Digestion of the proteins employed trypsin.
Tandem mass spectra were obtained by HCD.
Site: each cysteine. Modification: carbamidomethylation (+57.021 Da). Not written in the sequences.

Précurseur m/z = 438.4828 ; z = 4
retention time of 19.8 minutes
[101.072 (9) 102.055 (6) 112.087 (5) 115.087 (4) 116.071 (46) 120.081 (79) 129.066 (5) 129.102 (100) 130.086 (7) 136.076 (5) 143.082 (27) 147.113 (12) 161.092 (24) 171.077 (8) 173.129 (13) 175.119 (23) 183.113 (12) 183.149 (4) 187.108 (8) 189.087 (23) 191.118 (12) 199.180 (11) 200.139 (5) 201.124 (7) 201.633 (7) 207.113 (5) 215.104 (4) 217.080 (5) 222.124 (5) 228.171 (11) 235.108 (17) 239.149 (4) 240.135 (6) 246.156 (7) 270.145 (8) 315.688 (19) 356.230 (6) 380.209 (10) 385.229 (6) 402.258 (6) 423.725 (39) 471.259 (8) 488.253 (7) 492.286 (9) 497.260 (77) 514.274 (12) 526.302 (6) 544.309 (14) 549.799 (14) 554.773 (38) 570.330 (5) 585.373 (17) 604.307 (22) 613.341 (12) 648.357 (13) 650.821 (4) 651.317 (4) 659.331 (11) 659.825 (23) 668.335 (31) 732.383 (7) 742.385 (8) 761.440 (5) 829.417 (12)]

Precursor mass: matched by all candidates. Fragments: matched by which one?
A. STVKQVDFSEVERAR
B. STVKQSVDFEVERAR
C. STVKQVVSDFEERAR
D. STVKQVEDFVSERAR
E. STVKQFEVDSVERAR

The answer is A. Matched ions (b and y): 14 for A, 11 for B, 10 for C, 10 for D and 10 for E.

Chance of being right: 99%
Interpreted peaks:
imm. F 120.081
y8^2 497.260
y7^2 423.725
y9^2 554.773
y11^2 668.335
a2 161.092
y1 175.119
y11-17^2 659.825
b2 189.087
y10^2 604.307
y5^2 315.688
internal FS 235.108
b5 544.309
internal TV-28 173.129
y7-17 829.417
y4-17 514.274
internal TV-18 183.113
y5-17 613.341
y11-18^2 659.331
internal VK 228.171
y6^2 380.209
imm. Q 101.072
b2-18 171.077
b3-18 270.145
y6-17 742.385
internal VD-28 187.108
internal KQVD 471.259
y2 246.156
y3^2 201.633
y12^2 732.383
y8-18^2 488.253
internal TV 201.124
imm. E 102.055
b5-18 526.302
y3 402.258
internal VKQ 356.230
y3-17 385.229
internal SE 217.080
internal FS-28 207.113
imm. R-17 112.087
internal VD 215.104